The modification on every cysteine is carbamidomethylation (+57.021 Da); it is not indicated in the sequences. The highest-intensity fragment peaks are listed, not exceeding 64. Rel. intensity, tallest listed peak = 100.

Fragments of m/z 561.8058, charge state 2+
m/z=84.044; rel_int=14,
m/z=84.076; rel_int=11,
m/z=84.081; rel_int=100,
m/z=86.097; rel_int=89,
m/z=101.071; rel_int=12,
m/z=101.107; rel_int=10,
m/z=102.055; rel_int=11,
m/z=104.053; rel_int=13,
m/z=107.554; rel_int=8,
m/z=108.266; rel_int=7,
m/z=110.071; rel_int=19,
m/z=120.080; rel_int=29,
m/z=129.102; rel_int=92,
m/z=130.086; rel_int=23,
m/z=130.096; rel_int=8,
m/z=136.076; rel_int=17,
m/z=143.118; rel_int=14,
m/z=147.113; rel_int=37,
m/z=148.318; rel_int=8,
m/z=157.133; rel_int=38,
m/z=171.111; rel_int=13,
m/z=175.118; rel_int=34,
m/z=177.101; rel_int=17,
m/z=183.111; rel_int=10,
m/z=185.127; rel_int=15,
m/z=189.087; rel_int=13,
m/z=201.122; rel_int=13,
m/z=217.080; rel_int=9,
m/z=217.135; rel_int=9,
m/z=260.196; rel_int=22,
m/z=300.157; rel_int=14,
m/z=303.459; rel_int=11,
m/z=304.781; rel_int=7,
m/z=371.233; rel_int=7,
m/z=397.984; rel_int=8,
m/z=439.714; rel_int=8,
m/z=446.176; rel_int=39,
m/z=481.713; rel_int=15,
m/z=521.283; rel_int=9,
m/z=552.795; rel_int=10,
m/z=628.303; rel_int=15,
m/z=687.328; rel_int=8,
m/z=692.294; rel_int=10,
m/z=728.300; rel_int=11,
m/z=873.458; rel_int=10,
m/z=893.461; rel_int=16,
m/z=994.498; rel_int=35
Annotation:
ion	m/z
y1	147.113
y2	260.196
y7	893.461
y8	994.498
y1-18	129.102
y1-17	130.086
y3-18	371.233
a1	101.107
prec-18(2+)	552.795
imm. E-18	84.044
imm. K-17	84.081
imm. L/I	86.097
imm. E	102.055
imm. F	120.080
Suggested sequence: KTEIDFELK
Reliability: 0.98
Molecular formula: C51H83N11O17
Theoretical neutral mass: 1121.5968 Da
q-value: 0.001
Protein's organism: Bacillus atrophaeus
Observed mass: 1121.597 Da

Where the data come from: Species sampled: Bacillus atrophaeus ATCC 9372. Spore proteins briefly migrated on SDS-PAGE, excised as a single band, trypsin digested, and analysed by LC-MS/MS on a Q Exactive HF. Sample details: strain: ATCC 9372; material: spores; extract: SDS-PAGE single band, trypsin digest. Protease used: trypsin. The instrument used was Q Exactive HF.